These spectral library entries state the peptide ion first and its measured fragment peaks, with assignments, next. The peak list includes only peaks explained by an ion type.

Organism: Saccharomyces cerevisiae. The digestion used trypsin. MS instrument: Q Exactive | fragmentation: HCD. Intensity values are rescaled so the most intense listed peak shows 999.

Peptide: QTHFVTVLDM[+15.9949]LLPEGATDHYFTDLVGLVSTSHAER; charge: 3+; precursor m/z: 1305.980
-----
(175.1183,255) <y1+>,
(285.1332,140) <internal HF>,
(349.1603,316) <b3-H2O+>,
(350.1442,416) <b3-NH3+>,
(367.1704,586) <b3+>,
(496.2277,134) <b4-H2O+>,
(497.2121,457) <b4-NH3+>,
(514.2375,356) <b4+>,
(595.2958,354) <b5-H2O+>,
(613.3068,336) <b5+>,
(696.3456,140) <b6-H2O+>,
(700.3324,129) <y6+>,
(787.3666,705) <y7+>,
(795.4120,412) <b7-H2O+>,
(796.4017,145) <b7-NH3+>,
(886.4310,497) <y8+>,
(966.4789,128) <y17++>,
(999.5206,135) <y9+>,
(1024.5114,119) <b9-NH3+>,
(1056.5415,999) <y10+>,
(1155.6077,320) <y11+>,
(1251.5936,920) <y23++>,
(1268.6875,613) <y12+>,
(1283.6305,132) <b11-H2O+>,
(1300.3020,541) <prec-NH3+++>,
(1308.1353,157) <y24++>,
(1308.6322,366) <y24++ isotope>,
(1397.7146,285) <b12-NH3+>,
(1414.7410,330) <b12+>,
(1484.7635,162) <y14+>,
(1495.7014,143) <y27++>,
(1552.2395,120) <y28++>,
(1593.2755,122) <y29-NH3++>,
(1631.8341,508) <y15+>,
(1652.3042,256) <y30++>,
(1701.8480,290) <y31++>,
(1702.8462,370) <b31++>,
(1776.8716,373) <y16-H2O+>,
(1794.8856,255) <y16+>
-----
Assignment confidence: confident

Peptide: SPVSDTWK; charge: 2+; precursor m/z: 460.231
-----
(129.1026,381) <y1-H2O+>,
(130.0866,183) <y1-NH3+>,
(147.1131,211) <y1+>,
(157.0975,674) <a2+>,
(159.0920,211) <immonium W>,
(169.1338,375) <internal PV-CO>,
(185.0924,442) <b2+>,
(197.1291,119) <internal PV>,
(217.0824,58) <internal DT>,
(266.1502,64) <b3-H2O+>,
(284.1610,96) <b3+>,
(286.1033,31) <internal SDT-H2O>,
(288.1344,94) <internal TW>,
(304.1141,73) <internal SDT>,
(315.1829,51) <y2-H2O+>,
(316.1663,28) <y2-NH3+>,
(333.1924,240) <y2+>,
(399.1862,29) <internal PVSD>,
(403.1836,78) <internal VSDT>,
(416.7141,317) <y7++>,
(434.2411,236) <y3+>,
(549.2668,77) <y4+>,
(618.2905,78) <y5-H2O+>,
(636.3000,999) <y5+>,
(717.3593,63) <y6-H2O+>,
(735.3682,691) <y6+>,
(832.4218,69) <y7+>
-----
Assignment confidence: confident